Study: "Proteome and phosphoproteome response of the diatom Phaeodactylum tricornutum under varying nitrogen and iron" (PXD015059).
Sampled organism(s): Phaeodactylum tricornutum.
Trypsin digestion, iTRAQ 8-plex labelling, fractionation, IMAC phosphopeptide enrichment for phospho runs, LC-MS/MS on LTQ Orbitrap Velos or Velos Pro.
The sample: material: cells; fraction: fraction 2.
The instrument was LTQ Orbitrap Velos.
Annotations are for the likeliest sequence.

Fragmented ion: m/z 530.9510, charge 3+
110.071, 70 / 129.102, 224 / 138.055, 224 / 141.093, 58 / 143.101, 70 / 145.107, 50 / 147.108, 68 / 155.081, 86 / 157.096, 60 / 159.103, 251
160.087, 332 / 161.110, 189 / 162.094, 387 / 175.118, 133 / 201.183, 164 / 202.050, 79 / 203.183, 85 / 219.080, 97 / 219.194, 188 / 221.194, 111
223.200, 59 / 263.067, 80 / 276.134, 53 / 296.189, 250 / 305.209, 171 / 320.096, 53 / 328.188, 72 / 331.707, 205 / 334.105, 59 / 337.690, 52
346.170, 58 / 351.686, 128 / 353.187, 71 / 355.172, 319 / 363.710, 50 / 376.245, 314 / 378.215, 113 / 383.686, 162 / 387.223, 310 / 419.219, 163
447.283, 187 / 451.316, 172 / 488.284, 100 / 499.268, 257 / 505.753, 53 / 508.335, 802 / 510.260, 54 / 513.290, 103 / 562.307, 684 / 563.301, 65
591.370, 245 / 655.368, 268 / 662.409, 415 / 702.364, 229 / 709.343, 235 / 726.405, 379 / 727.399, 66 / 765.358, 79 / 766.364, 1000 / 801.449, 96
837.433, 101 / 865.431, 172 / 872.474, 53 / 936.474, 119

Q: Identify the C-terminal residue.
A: The residue is lysine (K).

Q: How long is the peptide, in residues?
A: Peptide length = 10 residues.

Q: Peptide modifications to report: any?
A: Yes (an iTRAQ 8-plex tag on the N-terminus, oxidation on M4, oxidation on M8 and an iTRAQ 8-plex tag on K10).

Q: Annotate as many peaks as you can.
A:
451.316,y1 +K(itraq8)
508.335,y2 +G
655.368,y3 +M(ox)
328.188,y3^2
726.405,y4 +A
363.710,y4^2
376.245,b1 +(itraq8)-A
447.283,b2 +A
562.307,b3 +D
709.343,b4 +M(ox)
766.364,b5 +G
865.431,b6 +V
936.474,b7 +A
591.370,y3-64
296.189,y3-64^2
662.409,y4-64
331.707,y4-64^2
702.364,b5-64
872.474,b7-64
837.433,a6
334.105,internal ADM(ox)
305.209,cleaved tag
563.301,b3 13C
727.399,y4 13C

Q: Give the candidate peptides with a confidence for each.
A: (itraq8)-AADM(ox)GVAM(ox)GK(itraq8) 0.99

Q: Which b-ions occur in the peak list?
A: b1, b2, b3, b4, b5, b6 and b7.

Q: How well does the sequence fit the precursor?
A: The m/z calculates to 530.9528, so the error is -3.5 ppm.

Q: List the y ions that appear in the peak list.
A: y1, y2, y3 and y4.